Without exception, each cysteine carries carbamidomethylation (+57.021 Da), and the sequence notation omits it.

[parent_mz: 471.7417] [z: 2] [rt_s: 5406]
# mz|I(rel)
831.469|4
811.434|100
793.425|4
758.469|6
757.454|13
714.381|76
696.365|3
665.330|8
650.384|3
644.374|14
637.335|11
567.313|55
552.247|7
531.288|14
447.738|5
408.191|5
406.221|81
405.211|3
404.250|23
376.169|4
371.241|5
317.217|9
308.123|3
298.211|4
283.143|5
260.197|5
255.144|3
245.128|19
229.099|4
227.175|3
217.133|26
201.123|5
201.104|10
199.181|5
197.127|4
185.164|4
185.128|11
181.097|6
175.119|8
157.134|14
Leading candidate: MPFYSGIK - weak, 50%; alternatively MPFYSGLK - weak, 50%
Labelled peaks, taking the likeliest candidate:
- 201.10: a2
- 217.13: internal PF-28
- 229.10: b2
- 245.13: internal PF
- 260.20: y2
- 308.12: internal YSG
- 317.22: y3
- 376.17: b3
- 404.25: y4
- 406.22: y7^2
- 408.19: internal PFY
- 552.25: internal PFYSG
- 567.31: y5
- 665.33: internal PFYSGI
- 696.37: y6-18
- 714.38: y6
- 793.43: y7-18
- 811.43: y7

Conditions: The sample derives from Aquifex aeolicus. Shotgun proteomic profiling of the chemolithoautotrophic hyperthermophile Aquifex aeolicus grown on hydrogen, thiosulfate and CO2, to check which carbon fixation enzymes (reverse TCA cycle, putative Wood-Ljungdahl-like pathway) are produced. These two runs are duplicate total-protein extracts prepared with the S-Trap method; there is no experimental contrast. Sample details: strain: VF5; material: cells; medium: SME mineral medium with thiosulfate under H2/CO2; time: late exponential phase; extract: total protein extract (5% SDS), S-Trap digestion. Digestion enzyme: trypsin. Acquisition details: instrument Q Exactive, fragmentation HCD.